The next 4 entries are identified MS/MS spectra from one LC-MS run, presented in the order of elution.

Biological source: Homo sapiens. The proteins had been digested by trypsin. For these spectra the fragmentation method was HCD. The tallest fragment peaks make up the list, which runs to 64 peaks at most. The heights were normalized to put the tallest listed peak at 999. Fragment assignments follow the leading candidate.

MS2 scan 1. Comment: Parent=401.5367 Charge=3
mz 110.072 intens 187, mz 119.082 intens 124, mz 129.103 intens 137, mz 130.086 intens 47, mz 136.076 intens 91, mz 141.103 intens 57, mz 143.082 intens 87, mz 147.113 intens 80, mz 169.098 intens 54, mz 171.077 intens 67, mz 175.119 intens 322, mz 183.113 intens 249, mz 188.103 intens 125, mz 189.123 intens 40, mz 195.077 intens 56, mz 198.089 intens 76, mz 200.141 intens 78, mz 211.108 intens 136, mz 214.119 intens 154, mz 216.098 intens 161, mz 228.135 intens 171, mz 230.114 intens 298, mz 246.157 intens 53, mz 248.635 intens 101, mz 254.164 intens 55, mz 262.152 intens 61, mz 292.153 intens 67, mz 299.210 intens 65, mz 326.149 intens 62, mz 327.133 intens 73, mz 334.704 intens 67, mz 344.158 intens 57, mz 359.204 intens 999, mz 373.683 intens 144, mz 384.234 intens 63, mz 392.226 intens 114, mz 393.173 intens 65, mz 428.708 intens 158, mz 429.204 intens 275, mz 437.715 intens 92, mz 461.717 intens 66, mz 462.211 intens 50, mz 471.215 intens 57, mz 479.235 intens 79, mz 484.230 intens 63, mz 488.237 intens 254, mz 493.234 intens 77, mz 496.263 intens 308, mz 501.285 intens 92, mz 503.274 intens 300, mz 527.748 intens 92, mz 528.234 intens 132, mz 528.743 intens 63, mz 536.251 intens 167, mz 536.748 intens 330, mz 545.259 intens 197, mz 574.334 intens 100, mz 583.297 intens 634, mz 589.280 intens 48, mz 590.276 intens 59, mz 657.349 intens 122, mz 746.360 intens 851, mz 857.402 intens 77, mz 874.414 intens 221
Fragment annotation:
mz,ion
175.119,y1
262.152,y2
359.204,y3
496.263,y4
248.635,y4^2
583.297,y5
292.153,y5^2
746.360,y6
373.683,y6^2
874.414,y7
437.715,y7^2
488.237,y8^2
545.259,y9^2
228.135,b2
479.235,y4-NH3
428.708,y7-H2O^2
429.204,y7-NH3^2
536.251,y9-H2O^2
536.748,y9-NH3^2
211.108,b2-NH3
200.141,a2
188.103,internal NT-CO
198.089,internal NT-H2O
216.098,internal NT
230.114,internal TQ
326.149,internal NTQ-H2O
344.158,internal NTQ
110.072,Imm-H
136.076,Imm-Y
Best hit: INTQYSHPSR
Confidence in the match: 99%
Close rivals: n/a
Mods: none; From protein: Cyclic nucleotide-gated channel alpha-3 (CNGA3, Q16281); Organism: Homo sapiens; Measured neutral mass: 1201.588 Da

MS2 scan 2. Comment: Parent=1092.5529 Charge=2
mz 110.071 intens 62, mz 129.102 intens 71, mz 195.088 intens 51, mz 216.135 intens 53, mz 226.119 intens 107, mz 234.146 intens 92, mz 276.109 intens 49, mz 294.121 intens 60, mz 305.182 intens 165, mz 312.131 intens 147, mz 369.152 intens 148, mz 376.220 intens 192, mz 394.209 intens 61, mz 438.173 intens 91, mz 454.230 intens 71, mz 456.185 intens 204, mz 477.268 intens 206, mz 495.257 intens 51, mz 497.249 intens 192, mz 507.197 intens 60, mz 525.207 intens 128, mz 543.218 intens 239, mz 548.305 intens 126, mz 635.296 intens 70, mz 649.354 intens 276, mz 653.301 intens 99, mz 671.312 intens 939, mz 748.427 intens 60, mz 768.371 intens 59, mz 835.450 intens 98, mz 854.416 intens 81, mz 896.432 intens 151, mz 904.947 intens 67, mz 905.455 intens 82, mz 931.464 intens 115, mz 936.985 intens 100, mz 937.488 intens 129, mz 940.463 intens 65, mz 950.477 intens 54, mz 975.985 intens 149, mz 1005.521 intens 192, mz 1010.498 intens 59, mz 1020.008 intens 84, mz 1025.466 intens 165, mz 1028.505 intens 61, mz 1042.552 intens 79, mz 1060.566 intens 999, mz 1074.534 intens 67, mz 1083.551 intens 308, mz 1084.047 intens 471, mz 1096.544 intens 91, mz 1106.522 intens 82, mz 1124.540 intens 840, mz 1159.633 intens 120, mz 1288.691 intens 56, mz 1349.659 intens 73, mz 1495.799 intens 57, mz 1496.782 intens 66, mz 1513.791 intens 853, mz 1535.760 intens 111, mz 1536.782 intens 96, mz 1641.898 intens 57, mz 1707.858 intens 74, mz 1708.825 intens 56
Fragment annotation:
mz,ion
234.146,y2
305.182,y3
376.220,y4
477.268,y5
548.305,y6
649.354,y7
748.427,y8
835.450,y9
1060.566,y11
1159.633,y12
1288.691,y13
1513.791,y15
1641.898,y16
936.985,y19^2
1005.521,y20^2
312.131,b3
369.152,b4
456.185,b5
543.218,b6
671.312,b7
768.371,b8
896.432,b9
1025.466,b10
1124.540,b11
1349.659,b13
1535.760,b15
854.416,b17^2
904.947,b18^2
940.463,b19^2
975.985,b20^2
129.102,y1-H2O
216.135,y2-H2O
1042.552,y11-H2O
1496.782,y15-NH3
294.121,b3-H2O
438.173,b5-H2O
525.207,b6-H2O
653.301,b7-H2O
1106.522,b11-H2O
931.464,b19-H2O^2
1010.498,b21-H2O^2
1096.544,a11
1083.551,prec-H2O^2
1084.047,prec-NH3^2
195.088,internal HG
226.119,internal PQ
454.230,internal PQEV
110.071,Imm-H
905.455,b18^2 M+1
937.488,y19^2 M+1
Best hit: SSHGSSKPQEVPQSVTATAASK
Confidence in the match: 99%
Close rivals: n/a
Mods: none; From protein: Neurobeachin (NBEA, Q8NFP9); Organism: Homo sapiens; Measured neutral mass: 2183.091 Da

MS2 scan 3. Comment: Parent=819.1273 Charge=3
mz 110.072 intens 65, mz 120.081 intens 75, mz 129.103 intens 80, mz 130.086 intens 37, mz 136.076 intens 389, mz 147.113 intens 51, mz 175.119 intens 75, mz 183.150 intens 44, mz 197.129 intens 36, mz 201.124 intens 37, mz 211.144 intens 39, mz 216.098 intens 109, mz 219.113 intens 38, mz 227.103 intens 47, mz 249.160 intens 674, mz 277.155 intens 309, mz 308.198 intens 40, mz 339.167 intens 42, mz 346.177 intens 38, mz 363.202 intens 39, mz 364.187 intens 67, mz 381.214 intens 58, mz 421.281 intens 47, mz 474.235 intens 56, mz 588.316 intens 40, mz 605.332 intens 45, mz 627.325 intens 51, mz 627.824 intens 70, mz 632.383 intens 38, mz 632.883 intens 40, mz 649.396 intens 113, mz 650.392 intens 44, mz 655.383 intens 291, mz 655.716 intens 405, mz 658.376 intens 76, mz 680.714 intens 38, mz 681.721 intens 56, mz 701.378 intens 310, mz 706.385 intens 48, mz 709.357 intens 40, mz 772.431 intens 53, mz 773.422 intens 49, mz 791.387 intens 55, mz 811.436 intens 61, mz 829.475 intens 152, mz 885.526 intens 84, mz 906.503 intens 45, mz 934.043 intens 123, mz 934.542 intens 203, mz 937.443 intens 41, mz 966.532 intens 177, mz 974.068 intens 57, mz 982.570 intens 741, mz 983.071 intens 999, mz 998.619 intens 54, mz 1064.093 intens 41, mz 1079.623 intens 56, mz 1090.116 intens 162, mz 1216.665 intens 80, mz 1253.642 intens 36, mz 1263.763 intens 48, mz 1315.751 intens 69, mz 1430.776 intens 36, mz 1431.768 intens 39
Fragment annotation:
mz,ion
175.119,y1
701.378,y6
829.475,y7
966.532,y8
1079.623,y9
1315.751,y11
658.376,y11^2
1430.776,y12
772.431,y13^2
934.043,y16^2
982.570,y17^2
1090.116,y19^2
277.155,b2
364.187,b3
346.177,b3-H2O
474.235,b4-H2O
249.160,a2
183.150,internal PL-CO
201.124,internal IS
211.144,internal PL
216.098,internal SQ
308.198,internal PPL
421.281,internal PPLL
649.396,internal PPLLLD
110.072,Imm-H
136.076,Imm-Y
934.542,y16^2 M+1
983.071,y17^2 M+1
1431.768,y12 M+1
Best hit: YISQPPLLLDVHIHKPMLNAR
Confidence in the match: 99%
Close rivals: n/a
Mods: none; From protein: ER degradation-enhancing alpha-mannosidase-like protein 3 (EDEM3, Q9BZQ6); Organism: Homo sapiens; Measured neutral mass: 2454.360 Da

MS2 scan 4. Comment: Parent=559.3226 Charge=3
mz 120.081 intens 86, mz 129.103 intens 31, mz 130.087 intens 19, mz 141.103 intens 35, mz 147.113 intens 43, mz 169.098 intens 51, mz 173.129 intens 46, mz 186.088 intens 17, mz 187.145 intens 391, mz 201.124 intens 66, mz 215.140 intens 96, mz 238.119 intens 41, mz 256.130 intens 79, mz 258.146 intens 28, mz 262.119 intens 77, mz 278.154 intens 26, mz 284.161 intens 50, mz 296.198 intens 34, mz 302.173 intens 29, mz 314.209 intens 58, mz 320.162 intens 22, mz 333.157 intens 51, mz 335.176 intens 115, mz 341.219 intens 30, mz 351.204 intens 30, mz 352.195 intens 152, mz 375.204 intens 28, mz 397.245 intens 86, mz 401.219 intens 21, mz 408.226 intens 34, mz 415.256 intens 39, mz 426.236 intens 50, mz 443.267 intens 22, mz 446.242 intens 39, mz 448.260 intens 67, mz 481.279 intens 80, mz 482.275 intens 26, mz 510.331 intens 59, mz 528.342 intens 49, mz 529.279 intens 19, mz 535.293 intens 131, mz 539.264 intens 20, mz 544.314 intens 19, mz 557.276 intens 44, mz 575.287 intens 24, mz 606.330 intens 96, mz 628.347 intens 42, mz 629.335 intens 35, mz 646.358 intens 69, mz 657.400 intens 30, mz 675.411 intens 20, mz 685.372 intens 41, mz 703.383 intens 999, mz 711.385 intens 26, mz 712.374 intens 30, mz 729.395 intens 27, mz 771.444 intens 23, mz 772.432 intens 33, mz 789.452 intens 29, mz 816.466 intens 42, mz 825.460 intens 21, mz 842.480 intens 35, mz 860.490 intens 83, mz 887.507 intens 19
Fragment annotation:
mz,ion
147.113,y1
278.154,y2
335.176,y3
448.260,y4
535.293,y5
606.330,y6
703.383,y7
352.195,y7^2
816.466,y8
887.507,y9
215.140,b2
302.173,b3
415.256,b4
528.342,b5
675.411,b6
789.452,b7
860.490,b8
129.103,y1-H2O
130.087,y1-NH3
685.372,y7-H2O
284.161,b3-H2O
397.245,b4-H2O
510.331,b5-H2O
657.400,b6-H2O
771.444,b7-H2O
772.432,b7-NH3
842.480,b8-H2O
187.145,a2
141.103,internal PA-CO
169.098,internal PA
173.129,internal IS-CO
186.088,internal NA
201.124,internal IS
238.119,internal PAS-H2O
256.130,internal PAS
258.146,internal SLG
262.119,internal FN
296.198,internal ISL-H2O
314.209,internal ISL
333.157,internal FNA
375.204,internal LFN
426.236,internal PASLG
446.242,internal LFNA
557.276,internal PASLGM
120.081,Imm-F
Best hit: TISLLFNAIPASLGMK
Confidence in the match: 99%
Close rivals: n/a
Mods: none; From protein: Hydroperoxide isomerase ALOXE3 (ALOXE3, Q9BYJ1); Organism: Homo sapiens; Measured neutral mass: 1674.946 Da